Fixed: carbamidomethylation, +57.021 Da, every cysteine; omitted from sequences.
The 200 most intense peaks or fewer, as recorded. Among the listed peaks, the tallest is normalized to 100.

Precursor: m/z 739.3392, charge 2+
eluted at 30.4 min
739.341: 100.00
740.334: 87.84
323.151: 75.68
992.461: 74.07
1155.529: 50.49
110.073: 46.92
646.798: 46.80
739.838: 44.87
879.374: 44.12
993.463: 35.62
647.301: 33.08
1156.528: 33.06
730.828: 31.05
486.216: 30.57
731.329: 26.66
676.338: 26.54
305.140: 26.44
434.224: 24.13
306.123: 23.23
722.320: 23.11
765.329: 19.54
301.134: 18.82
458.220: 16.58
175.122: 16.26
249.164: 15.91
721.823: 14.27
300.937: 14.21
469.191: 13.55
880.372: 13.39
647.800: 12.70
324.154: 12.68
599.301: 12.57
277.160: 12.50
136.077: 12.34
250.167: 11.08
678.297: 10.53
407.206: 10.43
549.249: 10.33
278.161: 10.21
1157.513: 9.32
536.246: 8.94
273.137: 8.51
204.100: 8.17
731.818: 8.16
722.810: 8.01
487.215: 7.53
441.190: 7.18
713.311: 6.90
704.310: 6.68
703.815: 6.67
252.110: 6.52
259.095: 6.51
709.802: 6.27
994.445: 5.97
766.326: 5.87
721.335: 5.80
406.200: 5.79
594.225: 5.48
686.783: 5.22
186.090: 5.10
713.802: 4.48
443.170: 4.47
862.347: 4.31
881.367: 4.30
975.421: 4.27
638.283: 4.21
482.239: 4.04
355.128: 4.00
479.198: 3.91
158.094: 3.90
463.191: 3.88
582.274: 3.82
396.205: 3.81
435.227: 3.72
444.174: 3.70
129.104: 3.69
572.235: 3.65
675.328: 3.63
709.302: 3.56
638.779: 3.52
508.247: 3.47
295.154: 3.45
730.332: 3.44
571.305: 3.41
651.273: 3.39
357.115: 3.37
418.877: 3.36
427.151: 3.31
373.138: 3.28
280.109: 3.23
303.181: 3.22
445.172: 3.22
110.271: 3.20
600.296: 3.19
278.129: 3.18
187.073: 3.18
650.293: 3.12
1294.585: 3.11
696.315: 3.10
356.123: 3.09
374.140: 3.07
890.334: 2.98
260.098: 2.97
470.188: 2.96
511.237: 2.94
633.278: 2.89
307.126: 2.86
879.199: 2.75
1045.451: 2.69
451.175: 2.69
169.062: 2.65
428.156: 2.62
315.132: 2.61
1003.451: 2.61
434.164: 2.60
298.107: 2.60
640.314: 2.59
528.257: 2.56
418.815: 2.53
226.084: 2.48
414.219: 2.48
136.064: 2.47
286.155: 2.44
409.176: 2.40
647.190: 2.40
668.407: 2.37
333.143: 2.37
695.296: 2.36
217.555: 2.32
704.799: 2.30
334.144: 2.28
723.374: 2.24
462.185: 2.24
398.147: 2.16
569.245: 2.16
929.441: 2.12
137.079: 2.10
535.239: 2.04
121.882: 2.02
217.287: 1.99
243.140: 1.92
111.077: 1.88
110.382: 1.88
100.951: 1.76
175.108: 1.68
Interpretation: ANHYLNSEDMQR
Estimated confidence: 99%
Modifications: none
Chemical formula: C60H92N20O22S
Theoretical neutral mass: 1476.6416 Da
Matched intensity: 68%
Backbone bonds with an ion: 11 of 11
Organism: Brochothrix thermosphacta
Order not shown by the fragments: none
Peak identities:
- y(1)+, 175.122
- y(2)+, 303.181
- y(3)+, 434.224
- y(4)+, 549.249
- y(5)+, 678.297
- y(6)+, 765.329
- y(7)+, 879.374
- y(8)+, 992.461
- y(9)+, 1155.529
- y(10)++, 646.798
- y(11)++, 703.815
- b(2)+, 186.090
- b(3)+, 323.151
- b(4)+, 486.216
- b(5)+, 599.301
- y(2)-NH3+, 286.155
- y(7)-NH3+, 862.347
- y(10)-NH3++, 638.283
- b(2)-NH3+, 169.062
- b(3)-H2O+, 305.140
- b(3)-NH3+, 306.123
- b(4)-NH3+, 469.191
- b(5)-NH3+, 582.274
- b(6)-NH3+, 696.315
- a(2)+, 158.094
- a(3)+, 295.154
- a(4)+, 458.220
- a(5)+, 571.305
- prec-H2O++, 730.332
- prec-NH3++, 730.828
- prec++, 739.341
- int. YL-CO, 249.164
- int. NH, 252.110
- int. HY-CO, 273.137
- int. YL, 277.160
- int. HY, 301.134
- int. HYL, 414.219
- imm(H), 110.073
- imm(Y), 136.077
- imm(H) isotope, 111.077
- imm(Y) isotope, 137.079
- b(3)-NH3+ isotope, 307.126
- b(3)+ isotope, 324.154
- y(3)+ isotope, 435.227
- b(4)+ isotope, 487.215
- y(10)-NH3++ isotope, 638.779
- y(10)++ isotope, 647.301
- y(10)++ 2nd isotope, 647.800
- y(11)++ isotope, 704.310
- prec-NH3++ isotope, 731.329
- prec++ isotope, 739.838
- y(6)+ isotope, 766.326
- y(7)+ isotope, 880.372
- y(7)+ 2nd isotope, 881.367
- y(8)+ isotope, 993.463
- y(9)+ isotope, 1156.528

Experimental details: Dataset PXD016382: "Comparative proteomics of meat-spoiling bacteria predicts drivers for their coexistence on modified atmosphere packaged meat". Experimental condition: material: bacterial cells; medium: meat simulation medium; time: exponential growth phase. For digestion, trypsin was used. The measurements used Q Exactive HF-X as the mass spectrometer and HCD for fragmentation.